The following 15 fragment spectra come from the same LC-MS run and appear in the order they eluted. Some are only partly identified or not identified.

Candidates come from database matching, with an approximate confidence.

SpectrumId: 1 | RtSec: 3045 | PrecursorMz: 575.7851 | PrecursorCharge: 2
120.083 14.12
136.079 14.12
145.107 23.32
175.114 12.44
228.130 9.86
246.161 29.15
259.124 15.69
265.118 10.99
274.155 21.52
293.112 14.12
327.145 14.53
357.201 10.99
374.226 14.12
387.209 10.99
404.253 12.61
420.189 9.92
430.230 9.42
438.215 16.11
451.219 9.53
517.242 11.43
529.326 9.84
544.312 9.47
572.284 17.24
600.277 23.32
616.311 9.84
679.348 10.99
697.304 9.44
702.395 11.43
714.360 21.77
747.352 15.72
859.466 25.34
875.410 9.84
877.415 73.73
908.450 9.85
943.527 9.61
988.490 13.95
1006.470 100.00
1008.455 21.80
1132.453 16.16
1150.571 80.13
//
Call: (+144.10)-EYYFQTR
Estimated probability: 0.99
Competing matches: none in contention
Intensity explained: 39%
Peak annotations: 120.083: F immonium, 246.161: a1, 274.155: b1, 572.284: a3, 600.277: b3, 714.360: y5, 747.352: b4, 875.410: b5, 877.415: y6, 1150.571: precursor

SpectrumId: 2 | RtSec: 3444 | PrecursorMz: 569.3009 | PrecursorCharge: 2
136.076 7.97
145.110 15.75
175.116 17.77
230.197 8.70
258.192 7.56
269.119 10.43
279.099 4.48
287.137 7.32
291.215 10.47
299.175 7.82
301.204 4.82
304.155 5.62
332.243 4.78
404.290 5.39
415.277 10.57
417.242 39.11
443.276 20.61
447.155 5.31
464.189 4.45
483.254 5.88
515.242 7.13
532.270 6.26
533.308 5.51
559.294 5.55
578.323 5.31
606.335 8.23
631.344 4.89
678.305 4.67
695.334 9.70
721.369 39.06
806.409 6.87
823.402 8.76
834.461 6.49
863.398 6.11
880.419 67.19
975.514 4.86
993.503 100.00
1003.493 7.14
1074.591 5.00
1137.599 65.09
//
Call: (+144.10)-LGQYDLER
Estimated probability: 0.99
Competing matches: none in contention
Intensity explained: 64%
Peak annotations: 136.076: Y immonium, 145.110: cleaved tag, 175.116: y1, 230.197: a1, 258.192: b1, 279.099: int YD, 287.137: y2-NH3, 415.277: a3, 417.242: y3, 443.276: b3, 515.242: y4-NH3, 532.270: y4, 606.335: b4, 678.305: y5-NH3, 695.334: y5, 721.369: b5, 823.402: y6, 834.461: b6, 863.398: y7-NH3, 880.419: y7, 1137.599: precursor

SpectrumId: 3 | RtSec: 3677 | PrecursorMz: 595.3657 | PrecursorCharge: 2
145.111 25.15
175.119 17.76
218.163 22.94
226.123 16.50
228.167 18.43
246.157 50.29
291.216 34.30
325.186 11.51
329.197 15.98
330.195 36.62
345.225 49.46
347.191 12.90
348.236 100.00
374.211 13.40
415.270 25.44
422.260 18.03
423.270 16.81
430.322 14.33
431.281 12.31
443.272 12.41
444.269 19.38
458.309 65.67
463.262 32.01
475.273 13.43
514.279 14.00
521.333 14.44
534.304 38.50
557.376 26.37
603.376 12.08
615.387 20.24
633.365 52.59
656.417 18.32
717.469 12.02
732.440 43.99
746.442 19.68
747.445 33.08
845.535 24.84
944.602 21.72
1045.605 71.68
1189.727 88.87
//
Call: (+144.10)-TVLVVADGK(+144.10)
Estimated probability: 0.99
Competing matches: none in contention
Intensity explained: 53%
Peak annotations: 145.111: cleaved tag, 218.163: a1, 246.157: b1, 291.216: y1, 345.225: b2, 348.236: y2, 423.270: y7++, 430.322: a3, 458.309: b3, 463.262: y3, 534.304: y4, 557.376: b4, 633.365: y5, 732.440: y6, 845.535: y7, 944.602: y8

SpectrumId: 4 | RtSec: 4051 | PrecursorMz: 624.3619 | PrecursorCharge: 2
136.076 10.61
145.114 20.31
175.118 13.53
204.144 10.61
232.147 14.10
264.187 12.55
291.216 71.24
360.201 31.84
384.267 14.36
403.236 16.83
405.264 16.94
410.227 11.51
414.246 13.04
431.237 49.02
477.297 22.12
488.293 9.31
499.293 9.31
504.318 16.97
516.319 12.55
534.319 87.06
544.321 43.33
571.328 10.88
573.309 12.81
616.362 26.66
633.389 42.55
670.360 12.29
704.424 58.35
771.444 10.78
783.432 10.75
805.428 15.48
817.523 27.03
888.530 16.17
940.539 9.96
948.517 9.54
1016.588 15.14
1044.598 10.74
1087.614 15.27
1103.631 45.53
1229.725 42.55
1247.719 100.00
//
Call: (+144.10)-SQAIAVGWK(+144.10)
Estimated probability: 0.99
Competing matches: none in contention
Intensity explained: 50%
Peak annotations: 204.144: a1, 291.216: y1, 360.201: b2, 403.236: a3, 431.237: b3, 477.297: y2, 534.319: y3, 544.321: b4, 616.362: y4-NH3, 633.389: y4, 704.424: y5, 771.444: b7, 888.530: y7, 1016.588: y8

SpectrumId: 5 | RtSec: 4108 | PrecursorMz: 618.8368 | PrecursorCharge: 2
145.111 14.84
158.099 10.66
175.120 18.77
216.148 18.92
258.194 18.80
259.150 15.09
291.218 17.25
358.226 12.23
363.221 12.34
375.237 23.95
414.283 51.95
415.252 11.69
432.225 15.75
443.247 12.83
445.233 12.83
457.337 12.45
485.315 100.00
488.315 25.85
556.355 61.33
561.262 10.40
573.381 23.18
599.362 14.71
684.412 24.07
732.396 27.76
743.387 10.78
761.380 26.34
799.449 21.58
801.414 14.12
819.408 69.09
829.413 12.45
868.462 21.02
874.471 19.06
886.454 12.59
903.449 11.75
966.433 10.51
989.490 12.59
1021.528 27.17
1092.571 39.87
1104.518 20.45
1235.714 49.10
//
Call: (+144.10)-AFLTVEEGAR
Estimated probability: 0.99
Competing matches: none in contention
Intensity explained: 18%
Peak annotations: 145.111: cleaved tag, 175.120: y1, 216.148: b1, 363.221: b2, 432.225: y4, 561.262: y5, 743.387: y7-H2O, 761.380: y7, 874.471: y8, 1021.528: y9

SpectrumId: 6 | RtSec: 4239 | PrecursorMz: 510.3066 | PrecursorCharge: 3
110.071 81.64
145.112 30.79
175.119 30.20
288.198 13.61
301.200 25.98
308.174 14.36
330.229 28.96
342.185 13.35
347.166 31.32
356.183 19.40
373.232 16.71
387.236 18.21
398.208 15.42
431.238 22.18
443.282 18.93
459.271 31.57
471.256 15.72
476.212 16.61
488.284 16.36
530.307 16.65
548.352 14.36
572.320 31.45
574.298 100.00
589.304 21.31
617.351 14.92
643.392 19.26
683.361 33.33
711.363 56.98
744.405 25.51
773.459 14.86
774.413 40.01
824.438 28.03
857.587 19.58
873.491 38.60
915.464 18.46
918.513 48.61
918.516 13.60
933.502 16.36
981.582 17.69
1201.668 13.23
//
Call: (+144.10)-MK(+144.10)PGAILVNAAR
Estimated probability: 0.90
Competing matches: none in contention
Intensity explained: 17%
Peak annotations: 145.112: cleaved tag, 175.119: y1, 387.236: b5++, 431.238: y4, 530.307: y5, 548.352: b2, 643.392: y6, 773.459: b5, 981.582: y10

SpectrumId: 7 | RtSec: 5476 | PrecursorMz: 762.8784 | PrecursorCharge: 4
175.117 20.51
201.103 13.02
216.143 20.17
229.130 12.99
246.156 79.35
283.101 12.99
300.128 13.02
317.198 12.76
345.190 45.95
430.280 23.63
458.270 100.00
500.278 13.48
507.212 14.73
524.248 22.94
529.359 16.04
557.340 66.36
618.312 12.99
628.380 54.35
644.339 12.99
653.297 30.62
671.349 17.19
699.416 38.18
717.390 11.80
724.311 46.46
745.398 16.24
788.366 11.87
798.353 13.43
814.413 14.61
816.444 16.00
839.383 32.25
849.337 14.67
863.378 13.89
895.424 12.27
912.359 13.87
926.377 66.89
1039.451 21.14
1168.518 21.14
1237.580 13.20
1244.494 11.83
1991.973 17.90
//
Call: (+144.10)-AELVAANNAYYREDSPTLSDAEYDAR
Estimated probability: 0.90
Competing matches: none in contention
Intensity explained: 66%
Peak annotations: 175.117: y1, 216.143: b1, 229.130: y2-NH3, 246.156: y2, 300.128: int ANN, 317.198: a2, 345.190: b2, 430.280: a3, 458.270: b3, 507.212: y4-NH3, 524.248: y4, 557.340: b4, 628.380: b5, 653.297: y5, 699.416: b6, 926.377: y8, 1039.451: y9, 1237.580: y11, 1991.973: b17-H2O

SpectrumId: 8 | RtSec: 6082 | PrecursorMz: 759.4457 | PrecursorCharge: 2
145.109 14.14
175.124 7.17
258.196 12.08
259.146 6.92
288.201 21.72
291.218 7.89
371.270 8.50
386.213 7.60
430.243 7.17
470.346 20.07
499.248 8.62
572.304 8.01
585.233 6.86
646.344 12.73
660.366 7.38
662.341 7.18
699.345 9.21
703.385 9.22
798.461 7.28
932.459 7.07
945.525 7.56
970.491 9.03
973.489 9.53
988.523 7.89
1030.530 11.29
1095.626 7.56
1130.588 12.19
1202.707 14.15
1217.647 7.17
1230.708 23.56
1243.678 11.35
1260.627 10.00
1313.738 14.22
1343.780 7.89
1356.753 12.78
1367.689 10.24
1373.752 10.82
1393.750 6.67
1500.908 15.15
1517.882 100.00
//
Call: (+144.10)-ILVVNDRFELR
Estimated probability: 0.90
Competing matches: none in contention
Intensity explained: 33%
Peak annotations: 145.109: cleaved tag, 258.196: b1, 288.201: y2, 470.346: b3, 703.385: y5-NH3, 932.459: y7-NH3, 1030.530: y8-H2O, 1130.588: y9-NH3, 1202.707: a9, 1230.708: b9, 1243.678: y10-NH3, 1343.780: b10

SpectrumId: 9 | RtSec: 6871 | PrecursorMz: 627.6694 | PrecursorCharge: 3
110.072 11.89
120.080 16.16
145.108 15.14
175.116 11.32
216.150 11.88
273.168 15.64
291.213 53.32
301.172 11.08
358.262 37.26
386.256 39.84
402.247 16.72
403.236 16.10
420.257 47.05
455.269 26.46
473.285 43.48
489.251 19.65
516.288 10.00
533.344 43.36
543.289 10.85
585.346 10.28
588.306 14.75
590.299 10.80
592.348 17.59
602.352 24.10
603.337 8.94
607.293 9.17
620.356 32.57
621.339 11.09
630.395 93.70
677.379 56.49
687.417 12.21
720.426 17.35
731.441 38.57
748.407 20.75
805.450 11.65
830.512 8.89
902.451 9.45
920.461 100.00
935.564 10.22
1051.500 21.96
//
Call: (+144.10)-AGISFGAGDMVTPLEK(+144.10)
Estimated probability: 0.99
Competing matches: none in contention
Intensity explained: 79%
Peak annotations: 120.080: F immonium, 145.108: cleaved tag, 216.150: b1, 273.168: b2, 291.213: y1, 358.262: a3, 386.256: b3, 402.247: y2-H2O, 403.236: y2-NH3, 420.257: y2, 455.269: b4-H2O, 473.285: b4, 533.344: y3, 602.352: b5-H2O, 620.356: b5, 630.395: y4, 677.379: b6, 731.441: y5, 748.407: b7, 830.512: y6, 902.451: b9-H2O, 920.461: b9, 1051.500: b10

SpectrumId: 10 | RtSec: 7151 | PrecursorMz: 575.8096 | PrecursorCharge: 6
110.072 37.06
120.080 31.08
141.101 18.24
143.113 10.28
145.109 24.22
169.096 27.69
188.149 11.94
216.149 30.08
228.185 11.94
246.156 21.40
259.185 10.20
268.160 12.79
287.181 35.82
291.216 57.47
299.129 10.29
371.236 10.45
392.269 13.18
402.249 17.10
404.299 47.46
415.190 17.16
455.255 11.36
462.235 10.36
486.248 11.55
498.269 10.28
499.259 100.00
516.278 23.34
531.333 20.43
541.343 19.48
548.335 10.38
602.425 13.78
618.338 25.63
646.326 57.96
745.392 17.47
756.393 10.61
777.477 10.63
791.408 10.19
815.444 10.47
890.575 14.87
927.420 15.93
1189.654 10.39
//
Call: (+144.10)-AAPDFVAPAVM(+15.99)PDNSINEK(+144.10)FQFSQHIK(+144.10)
Estimated probability: 0.90
Competing matches: none in contention
Intensity explained: 55%
Peak annotations: 110.072: H immonium, 120.080: F immonium, 141.101: int AP-CO, 145.109: cleaved tag, 169.096: int AP, 188.149: a1, 259.185: a2, 287.181: b2, 291.216: y1, 404.299: y2, 499.259: b4, 646.326: b5, 745.392: b6

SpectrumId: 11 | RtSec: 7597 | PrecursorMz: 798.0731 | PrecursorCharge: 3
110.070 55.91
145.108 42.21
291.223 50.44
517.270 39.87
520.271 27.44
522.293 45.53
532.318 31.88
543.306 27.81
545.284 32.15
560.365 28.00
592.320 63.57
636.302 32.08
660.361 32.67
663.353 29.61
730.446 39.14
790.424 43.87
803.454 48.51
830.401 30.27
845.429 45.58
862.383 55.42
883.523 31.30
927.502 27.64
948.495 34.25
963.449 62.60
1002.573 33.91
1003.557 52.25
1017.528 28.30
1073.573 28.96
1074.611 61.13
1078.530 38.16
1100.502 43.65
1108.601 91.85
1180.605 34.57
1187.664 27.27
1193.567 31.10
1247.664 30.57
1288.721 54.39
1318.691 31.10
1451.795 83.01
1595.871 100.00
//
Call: (+144.10)-DRFLFVADAIHTAEAETGER
Estimated probability: 0.60
Competing matches: something else (confidence 0.40)
Peak annotations: 110.070: H immonium, 145.108: cleaved tag, 862.383: y8, 963.449: y9, 1100.502: y10, 1108.601: b8

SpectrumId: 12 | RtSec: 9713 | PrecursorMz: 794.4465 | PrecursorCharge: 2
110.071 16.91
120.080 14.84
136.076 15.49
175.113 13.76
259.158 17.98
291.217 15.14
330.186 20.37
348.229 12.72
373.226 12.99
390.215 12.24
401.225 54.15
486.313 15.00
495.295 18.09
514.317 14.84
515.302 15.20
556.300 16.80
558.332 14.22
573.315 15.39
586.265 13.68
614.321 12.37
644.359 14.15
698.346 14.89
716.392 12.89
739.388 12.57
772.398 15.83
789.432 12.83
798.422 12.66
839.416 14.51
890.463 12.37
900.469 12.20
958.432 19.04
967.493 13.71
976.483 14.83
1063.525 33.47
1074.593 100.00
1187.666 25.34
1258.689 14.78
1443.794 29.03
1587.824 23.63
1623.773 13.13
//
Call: (+144.10)-NAALPC(+45.99)LAATLLAR
Estimated probability: 0.60
Competing matches: something else (confidence 0.40)
Peak annotations: 330.186: b2, 373.226: a3, 401.225: b3, 486.313: a4, 514.317: b4, 1074.593: y10, 1187.666: y11, 1258.689: y12

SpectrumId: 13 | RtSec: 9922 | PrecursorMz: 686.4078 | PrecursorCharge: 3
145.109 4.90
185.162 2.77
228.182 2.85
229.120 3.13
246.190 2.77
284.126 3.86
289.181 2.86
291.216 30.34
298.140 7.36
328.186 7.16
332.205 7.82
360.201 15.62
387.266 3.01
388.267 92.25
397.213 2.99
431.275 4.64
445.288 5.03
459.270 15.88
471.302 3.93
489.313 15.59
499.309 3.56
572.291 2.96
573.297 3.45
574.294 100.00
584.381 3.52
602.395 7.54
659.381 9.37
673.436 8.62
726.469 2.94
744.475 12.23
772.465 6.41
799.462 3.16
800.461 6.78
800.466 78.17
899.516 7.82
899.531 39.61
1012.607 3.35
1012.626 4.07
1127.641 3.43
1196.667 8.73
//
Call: (+144.10)-SGAVDLIVIDSVAALTPK(+144.10)
Estimated probability: 0.99
Competing matches: none in contention
Intensity explained: 86%
Peak annotations: 145.109: cleaved tag, 229.120: int DL, 291.216: y1, 328.186: int VDL, 332.205: a3, 360.201: b3, 388.267: y2, 431.275: a4, 459.270: b4, 471.302: y3-H2O, 489.313: y3, 574.294: b5, 584.381: y4-H2O, 602.395: y4, 673.436: y5, 726.469: y6-H2O, 744.475: y6, 772.465: a7, 800.466: b7, 899.531: b8, 1012.607: b9, 1127.641: b10, 1196.667: b11-H2O

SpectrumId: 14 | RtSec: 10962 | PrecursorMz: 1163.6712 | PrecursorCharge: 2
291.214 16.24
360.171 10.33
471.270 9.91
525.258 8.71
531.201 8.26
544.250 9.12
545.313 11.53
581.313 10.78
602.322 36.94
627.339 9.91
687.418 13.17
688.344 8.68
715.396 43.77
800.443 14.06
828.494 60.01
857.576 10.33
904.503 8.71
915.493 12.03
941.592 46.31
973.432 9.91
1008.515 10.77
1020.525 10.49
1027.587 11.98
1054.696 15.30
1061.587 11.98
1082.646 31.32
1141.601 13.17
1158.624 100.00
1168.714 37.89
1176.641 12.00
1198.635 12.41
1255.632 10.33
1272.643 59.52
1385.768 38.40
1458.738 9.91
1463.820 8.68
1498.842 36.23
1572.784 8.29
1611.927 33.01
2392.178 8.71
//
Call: (+144.10)-LTEGGLLLLNPPEAFILESR
Estimated probability: 0.90
Competing matches: none in contention
Intensity explained: 59%
Peak annotations: 545.313: b4, 602.322: b5, 828.494: b7, 941.592: b8, 1061.587: y9, 1141.601: y10-NH3, 1158.624: y10, 1168.714: b10, 1255.632: y11-NH3, 1272.643: y11, 1385.768: y12, 1498.842: y13, 1611.927: y14

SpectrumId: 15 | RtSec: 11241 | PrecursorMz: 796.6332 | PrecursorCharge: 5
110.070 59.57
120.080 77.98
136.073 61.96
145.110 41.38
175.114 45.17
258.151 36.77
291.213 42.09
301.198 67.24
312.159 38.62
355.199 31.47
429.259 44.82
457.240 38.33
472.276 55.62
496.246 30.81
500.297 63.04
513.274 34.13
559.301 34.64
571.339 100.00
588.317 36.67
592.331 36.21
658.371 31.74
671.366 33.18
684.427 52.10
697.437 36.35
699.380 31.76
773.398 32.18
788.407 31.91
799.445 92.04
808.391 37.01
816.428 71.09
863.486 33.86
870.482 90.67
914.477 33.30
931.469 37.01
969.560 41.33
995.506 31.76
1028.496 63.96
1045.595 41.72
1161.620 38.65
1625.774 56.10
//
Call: (+144.10)-GVQAALDAVLDYLPSPVDIK(+144.10)PVEGTNPDNGEEIVR
Estimated probability: 0.90
Competing matches: none in contention
Intensity explained: 51%
Peak annotations: 136.073: Y immonium, 145.110: cleaved tag, 301.198: b2, 312.159: int PVD, 429.259: b3, 500.297: b4, 571.339: b5, 684.427: b6, 697.437: int PVDIK(+144.10), 799.445: b7, 816.428: y7, 870.482: b8, 969.560: b9, 1028.496: y9, 1161.620: y20++, 1625.774: y15

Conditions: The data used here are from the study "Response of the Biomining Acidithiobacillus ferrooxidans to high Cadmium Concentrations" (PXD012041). Sample: Acidithiobacillus ferrooxidans ATCC 53993. The sample: strain: ATCC 53993; material: cells; itraq mix: control (114), adapted to 100 mM CdSO4 (115), 60 min shock in 75 mM CdSO4 (116). Protein cleavage by trypsin. Instrument = TripleTOF 5600.